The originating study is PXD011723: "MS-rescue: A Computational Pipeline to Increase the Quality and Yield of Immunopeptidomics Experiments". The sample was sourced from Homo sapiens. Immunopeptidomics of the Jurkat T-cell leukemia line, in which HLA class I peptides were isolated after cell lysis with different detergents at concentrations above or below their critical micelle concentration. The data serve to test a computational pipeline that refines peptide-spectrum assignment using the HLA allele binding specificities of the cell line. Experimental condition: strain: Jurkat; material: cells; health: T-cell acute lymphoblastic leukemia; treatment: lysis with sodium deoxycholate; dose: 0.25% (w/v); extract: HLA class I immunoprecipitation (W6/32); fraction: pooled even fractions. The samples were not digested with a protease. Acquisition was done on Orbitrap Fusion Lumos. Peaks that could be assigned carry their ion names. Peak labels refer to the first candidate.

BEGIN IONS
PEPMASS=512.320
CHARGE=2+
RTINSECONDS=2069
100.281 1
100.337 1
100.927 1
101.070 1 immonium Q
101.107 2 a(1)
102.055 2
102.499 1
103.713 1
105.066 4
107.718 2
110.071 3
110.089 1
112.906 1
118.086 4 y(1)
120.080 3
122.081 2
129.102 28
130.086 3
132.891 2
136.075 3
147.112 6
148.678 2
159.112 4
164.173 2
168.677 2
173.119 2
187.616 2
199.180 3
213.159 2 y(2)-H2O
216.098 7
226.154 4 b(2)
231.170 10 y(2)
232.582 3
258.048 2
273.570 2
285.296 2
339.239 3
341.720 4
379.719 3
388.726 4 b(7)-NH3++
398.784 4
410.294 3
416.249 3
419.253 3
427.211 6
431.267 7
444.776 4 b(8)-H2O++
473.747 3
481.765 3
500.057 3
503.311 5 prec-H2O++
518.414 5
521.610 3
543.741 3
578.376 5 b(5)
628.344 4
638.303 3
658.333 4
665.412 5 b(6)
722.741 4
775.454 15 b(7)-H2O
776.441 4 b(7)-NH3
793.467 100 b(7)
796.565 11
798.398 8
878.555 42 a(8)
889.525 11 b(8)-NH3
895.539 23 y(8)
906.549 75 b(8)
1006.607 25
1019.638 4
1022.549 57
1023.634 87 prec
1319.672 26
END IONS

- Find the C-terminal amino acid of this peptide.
  Valine, written V.

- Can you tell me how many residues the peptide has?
  It has 9 residues.

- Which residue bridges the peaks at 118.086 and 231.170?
  That is a gap of 113.084, so it matches leucine or isoleucine (L/I) (residue mass 113.084).

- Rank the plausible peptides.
  #1 KPRPVSQLV - near certain

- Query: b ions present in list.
  b2, b5, b6, b7 and b8.

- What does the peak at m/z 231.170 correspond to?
  The m/z 231.170 peak is y(2), meaning the last 2 residues (LV), charge 1+.

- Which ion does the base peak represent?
  The peak at m/z 793.467 is the ion b(7), which here means the first 7 residues (KPRPVSQ), charge 1+.